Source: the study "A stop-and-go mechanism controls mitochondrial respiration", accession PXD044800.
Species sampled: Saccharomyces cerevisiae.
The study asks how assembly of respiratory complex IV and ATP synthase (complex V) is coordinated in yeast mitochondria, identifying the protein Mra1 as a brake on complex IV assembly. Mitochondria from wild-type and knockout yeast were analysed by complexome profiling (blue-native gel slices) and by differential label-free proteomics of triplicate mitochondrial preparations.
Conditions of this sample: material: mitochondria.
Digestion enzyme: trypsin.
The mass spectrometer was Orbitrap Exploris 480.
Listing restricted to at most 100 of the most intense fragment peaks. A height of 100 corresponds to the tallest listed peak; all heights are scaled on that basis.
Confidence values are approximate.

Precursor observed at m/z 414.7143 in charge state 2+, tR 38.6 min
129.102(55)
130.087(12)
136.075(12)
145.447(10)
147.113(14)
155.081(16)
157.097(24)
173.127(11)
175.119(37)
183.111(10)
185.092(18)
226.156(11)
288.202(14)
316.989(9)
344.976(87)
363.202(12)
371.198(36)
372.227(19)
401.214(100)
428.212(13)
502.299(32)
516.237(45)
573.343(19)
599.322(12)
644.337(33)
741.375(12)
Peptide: SPKDPER (very strong, 99%)
PTMs: none
Monoisotopic mass: 827.4137 Da
Precursor mass error: +0.4 ppm
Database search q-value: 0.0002
From protein: External NADH-ubiquinone oxidoreductase 1, mitochondrial (NDE1, P40215)
Position in protein: 265-271
Organism: Saccharomyces cerevisiae
Observed mass: 827.414 Da
Specificity: one end was not made by the enzyme
Residues the ladder does not order: P5-E6
Fragment ions: a_2+ = 157.097, y_1+ = 175.119, b_2+ = 185.092, PK internal = 226.156, y_6++ = 371.198, y_3+ = 401.214, b_4+ = 428.212, y_4+ = 516.237, y_5+ = 644.337